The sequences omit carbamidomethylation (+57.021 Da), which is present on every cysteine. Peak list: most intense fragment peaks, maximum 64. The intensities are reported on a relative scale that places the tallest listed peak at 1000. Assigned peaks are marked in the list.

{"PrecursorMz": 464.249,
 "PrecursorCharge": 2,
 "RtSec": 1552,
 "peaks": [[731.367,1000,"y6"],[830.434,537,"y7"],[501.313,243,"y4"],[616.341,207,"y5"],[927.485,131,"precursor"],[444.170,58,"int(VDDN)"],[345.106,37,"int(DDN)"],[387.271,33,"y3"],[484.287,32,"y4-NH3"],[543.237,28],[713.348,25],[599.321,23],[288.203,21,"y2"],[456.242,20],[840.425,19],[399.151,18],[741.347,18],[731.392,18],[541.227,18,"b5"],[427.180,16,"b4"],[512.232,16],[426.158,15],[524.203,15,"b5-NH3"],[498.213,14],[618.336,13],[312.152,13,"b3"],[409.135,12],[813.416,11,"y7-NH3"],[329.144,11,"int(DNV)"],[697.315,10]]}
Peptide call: PVDDNVLR
Match probability: 99%
Alternatives: none
Elemental formula: C39H66N12O14
Explained intensity: 90%
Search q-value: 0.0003
From protein: Deoxyhypusine synthase-like protein (CC_0359, Q9AB72)
Location: 135-142
Protein's organism: Caulobacter vibrioides
Observed mass: 926.483 Da

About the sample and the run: The sample material stems from Caulobacter vibrioides NA1000. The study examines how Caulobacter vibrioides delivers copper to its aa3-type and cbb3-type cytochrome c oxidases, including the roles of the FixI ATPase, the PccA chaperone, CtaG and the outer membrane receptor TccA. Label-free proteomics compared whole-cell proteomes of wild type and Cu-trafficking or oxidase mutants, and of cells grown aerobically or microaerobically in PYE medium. Sample details: strain: NA1000; material: whole cells. The proteins underwent trypsin digestion. Spectra from timsTOF Pro.